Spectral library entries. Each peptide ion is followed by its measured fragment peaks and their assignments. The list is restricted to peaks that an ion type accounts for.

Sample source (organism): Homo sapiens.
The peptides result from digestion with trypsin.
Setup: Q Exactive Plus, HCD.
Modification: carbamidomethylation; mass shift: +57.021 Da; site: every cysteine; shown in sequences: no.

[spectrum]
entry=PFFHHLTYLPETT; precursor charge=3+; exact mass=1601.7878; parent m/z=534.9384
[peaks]
> 102.055 <32> "y1-H2O"
> 110.071 <81> "immonium H"
> 120.066 <100> "y1"
> 120.081 <79> "immonium F"
> 136.076 <69> "immonium Y"
> 199.108 <35> "int(PE-CO)"
> 203.102 <42> "y2-H2O"
> 217.134 <46> "a2"
> 221.113 <39> "y2"
> 227.102 <73> "int(PE)"
> 245.128 <29> "b2"
> 251.151 <12> "int(HL)"
> 310.139 <27> "int(PET-H2O)"
> 328.150 <30> "int(PET)"
> 333.659 <12> "b5^2+"
> 429.198 <25> "y4-H2O"
> 431.721 <36> "b7-H2O^2+"
> 440.727 <31> "b7^2+"
> 513.252 <28> "b8-H2O^2+"
> 522.259 <33> "b8^2+"
> 529.255 <16> "b4"
> 578.799 <11> "b9^2+"
> 579.299 <12> "b9^2+ isotope"
> 666.313 <25> "b5"
> 779.395 <25> "b6"
> 862.435 <17> "b7-H2O"
> 880.447 <18> "b7"
> 1025.502 <22> "b8-H2O"
> 1043.509 <27> "b8"
> 1156.589 <18> "b9"
Confidence: secure